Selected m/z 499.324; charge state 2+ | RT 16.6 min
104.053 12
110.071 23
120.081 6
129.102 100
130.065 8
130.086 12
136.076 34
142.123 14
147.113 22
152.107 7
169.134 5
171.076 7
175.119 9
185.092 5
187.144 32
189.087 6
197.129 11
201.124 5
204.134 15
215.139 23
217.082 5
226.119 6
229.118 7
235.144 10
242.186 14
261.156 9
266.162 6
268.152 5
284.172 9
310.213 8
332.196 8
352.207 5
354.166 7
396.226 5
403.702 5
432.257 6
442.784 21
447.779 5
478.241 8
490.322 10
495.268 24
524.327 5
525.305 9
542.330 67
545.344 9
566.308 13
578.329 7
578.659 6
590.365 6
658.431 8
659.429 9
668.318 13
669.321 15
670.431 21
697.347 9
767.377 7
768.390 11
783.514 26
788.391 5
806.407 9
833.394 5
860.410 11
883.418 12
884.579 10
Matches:
- LTLKPIANK, probability 99%
PTMs: none; Molecular formula: C46H84N12O12; Matched intensity: 46%; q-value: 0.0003; Source protein: Inosine-5'-monophosphate dehydrogenase (guaB, F0RFY9); Organism: Cellulophaga lytica; Order taken from the database: P5-I6
Interpreted peaks: 129.102 [y1-H2O], 542.330 [y5], 187.144 [a2], 783.514 [y7], 215.139 [b2], 147.113 [y1], 442.784 [y8++], 670.431 [y6], 130.086 [y1-NH3], 197.129 [b2-H2O], 490.322 [precursor-H2O++], 261.156 [y2], 525.305 [y5-NH3], 332.196 [y3], 310.213 [b3-H2O], 396.226 [int(PIAN)]
Another precursor seems to contribute: LTDPSFHHTVYMAPNHK (4+, m/z 499.50): 284.172 [y2], 495.268 [y4], 566.308 [y5], 697.347 [y6], 860.410 [y7]

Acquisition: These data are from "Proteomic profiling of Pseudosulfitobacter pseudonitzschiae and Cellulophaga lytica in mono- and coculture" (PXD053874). Species in the dataset: Cellulophaga lytica and Pseudosulfitobacter pseudonitzschiae. Sample details: material: cells from agar colonies; medium: RMAR agar (1.2% agar). Proteins were digested with trypsin. Acquisition: HCD on Orbitrap Exploris 480.